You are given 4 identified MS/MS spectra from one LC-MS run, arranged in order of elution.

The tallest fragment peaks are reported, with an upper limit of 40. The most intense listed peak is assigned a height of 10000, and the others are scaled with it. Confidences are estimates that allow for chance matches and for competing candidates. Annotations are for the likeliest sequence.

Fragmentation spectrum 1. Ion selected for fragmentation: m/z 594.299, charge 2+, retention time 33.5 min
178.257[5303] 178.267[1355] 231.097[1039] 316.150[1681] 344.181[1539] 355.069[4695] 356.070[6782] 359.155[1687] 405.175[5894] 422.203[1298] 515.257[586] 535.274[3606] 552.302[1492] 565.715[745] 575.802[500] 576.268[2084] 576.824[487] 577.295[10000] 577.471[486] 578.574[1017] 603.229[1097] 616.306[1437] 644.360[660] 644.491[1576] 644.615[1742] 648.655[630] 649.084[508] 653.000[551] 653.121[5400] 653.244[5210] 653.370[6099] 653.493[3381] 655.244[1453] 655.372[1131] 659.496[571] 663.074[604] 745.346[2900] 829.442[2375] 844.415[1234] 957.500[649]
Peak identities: y4 (359.16), y5 +R (515.26), y6 +T (616.31), y7 +E (745.35), y8 +V (844.42), y9 +L (957.50), b2 +TE (231.10), b3 +L (344.18), b7 (829.44)
Plausible peptides:
1) TELVETRPAGD [0.90]
Elemental formula: C49H82N14O20
Theoretical neutral mass: 1186.5830 Da

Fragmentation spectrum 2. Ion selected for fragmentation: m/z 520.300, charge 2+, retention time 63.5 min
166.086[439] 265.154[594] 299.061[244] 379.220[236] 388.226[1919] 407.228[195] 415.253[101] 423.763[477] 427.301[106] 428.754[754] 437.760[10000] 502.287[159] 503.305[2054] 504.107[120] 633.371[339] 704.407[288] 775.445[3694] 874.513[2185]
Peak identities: y1 +F (166.09), y2 +V (265.15), y4 +AA (407.23), b5 (633.37), b6 +A (704.41), b7 +A (775.45), b7^2+ (388.23), b8 +V (874.51), b8^2+ (437.76), b7-18^2+ (379.22), b8-18^2+ (428.75)
Plausible peptides:
1) RYLTVAAVF [0.99]
Elemental formula: C50H78N12O12
Theoretical neutral mass: 1038.5862 Da

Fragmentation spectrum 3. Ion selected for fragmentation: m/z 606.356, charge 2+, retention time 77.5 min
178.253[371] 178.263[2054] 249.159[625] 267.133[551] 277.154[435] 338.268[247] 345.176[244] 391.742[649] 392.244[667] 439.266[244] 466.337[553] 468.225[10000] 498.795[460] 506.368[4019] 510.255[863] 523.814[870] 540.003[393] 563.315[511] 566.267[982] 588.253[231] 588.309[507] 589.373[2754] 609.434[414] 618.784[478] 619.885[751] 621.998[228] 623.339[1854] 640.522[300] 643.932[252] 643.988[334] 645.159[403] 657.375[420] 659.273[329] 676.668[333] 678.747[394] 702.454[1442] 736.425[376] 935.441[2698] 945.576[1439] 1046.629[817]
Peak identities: y2 +TF (267.13), y5 +GSV (510.26), y6 +L (623.34), y7 +I (736.43), b5 (589.37), b6 +L (702.45), b9 +GSV (945.58), b10 +T (1046.63), b10^2+ (523.81), int GSVT (345.18)
Plausible peptides:
1) KYLAILGSVTF [0.99]
Elemental formula: C59H94N12O15
Theoretical neutral mass: 1210.6962 Da

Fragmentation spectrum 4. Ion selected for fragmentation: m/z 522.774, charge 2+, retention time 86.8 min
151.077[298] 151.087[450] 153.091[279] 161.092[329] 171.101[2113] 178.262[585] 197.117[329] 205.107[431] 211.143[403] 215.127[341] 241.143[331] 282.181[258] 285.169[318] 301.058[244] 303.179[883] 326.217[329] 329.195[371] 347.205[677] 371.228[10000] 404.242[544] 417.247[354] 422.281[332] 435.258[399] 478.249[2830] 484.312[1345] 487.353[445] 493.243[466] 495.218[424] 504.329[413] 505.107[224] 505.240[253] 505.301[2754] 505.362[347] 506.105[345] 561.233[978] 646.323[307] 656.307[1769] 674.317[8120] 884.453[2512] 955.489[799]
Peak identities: y2 +AA (161.09), y4 +PI (371.23), y5 +L (484.31), b4 (561.23), b5 +L (674.32), b7 +PI (884.45), b8 +A (955.49), b5-18 (656.31), a5 (646.32), int LP (211.14), int PIA (282.18)
Plausible peptides:
1) YSFYLPIAA [0.99]
Elemental formula: C53H73N9O13
Theoretical neutral mass: 1043.5328 Da

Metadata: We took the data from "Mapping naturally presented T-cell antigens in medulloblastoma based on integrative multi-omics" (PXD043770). Organism of origin: Homo sapiens. Conditions of this sample: material: brain tumor tissue; clinical group: medulloblastoma; extract: HLA class I immunoprecipitation (W6/32). Digestion: none; peptides measured without protease treatment. Acquisition details: instrument Orbitrap Fusion Lumos, fragmentation CID.